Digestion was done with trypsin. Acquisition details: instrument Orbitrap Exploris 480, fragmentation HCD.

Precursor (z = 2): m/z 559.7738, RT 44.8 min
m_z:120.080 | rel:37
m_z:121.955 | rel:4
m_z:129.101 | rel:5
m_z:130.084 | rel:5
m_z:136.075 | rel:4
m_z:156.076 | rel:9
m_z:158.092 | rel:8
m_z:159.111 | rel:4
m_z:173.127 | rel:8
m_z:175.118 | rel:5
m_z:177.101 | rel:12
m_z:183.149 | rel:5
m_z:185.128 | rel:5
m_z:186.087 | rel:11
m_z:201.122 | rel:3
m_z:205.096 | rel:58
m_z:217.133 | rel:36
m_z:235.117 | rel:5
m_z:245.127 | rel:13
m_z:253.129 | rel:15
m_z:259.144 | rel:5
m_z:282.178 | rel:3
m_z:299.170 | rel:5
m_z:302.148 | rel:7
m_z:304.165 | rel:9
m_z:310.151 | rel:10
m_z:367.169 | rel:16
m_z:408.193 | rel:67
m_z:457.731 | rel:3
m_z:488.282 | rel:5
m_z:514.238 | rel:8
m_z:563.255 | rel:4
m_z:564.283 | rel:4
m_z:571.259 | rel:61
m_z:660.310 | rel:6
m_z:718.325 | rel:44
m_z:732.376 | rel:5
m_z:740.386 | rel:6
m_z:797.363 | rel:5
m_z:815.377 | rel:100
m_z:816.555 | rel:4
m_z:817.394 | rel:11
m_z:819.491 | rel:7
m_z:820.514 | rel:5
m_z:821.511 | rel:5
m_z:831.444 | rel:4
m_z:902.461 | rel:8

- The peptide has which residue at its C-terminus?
  Histidine (H).

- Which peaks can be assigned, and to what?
  y1: 156.076
y2: 253.129
y3: 310.151
y4: 367.169
y5: 514.238
y6: 571.259
y7: 718.325
y8: 815.377
y8(2+): 408.193
y9(2+): 457.731
b2: 205.096
b3: 304.165
y2-H2O: 235.117
a2: 177.101
internal PF-CO: 217.133
internal PF: 245.127
internal PFG: 302.148
internal PFGFGG: 563.255
imm. F: 120.080

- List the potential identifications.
  FGVPFGFGGPH
ID confidence: 0.99

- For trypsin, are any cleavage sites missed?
  No missed cleavages.

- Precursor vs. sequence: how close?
  Calc. m/z 559.7745, error -1.3 ppm.

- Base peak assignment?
  Ion: y8. m/z: 815.377. Corresponds to the last 8 residues (PFGFGGPH), charge 1+.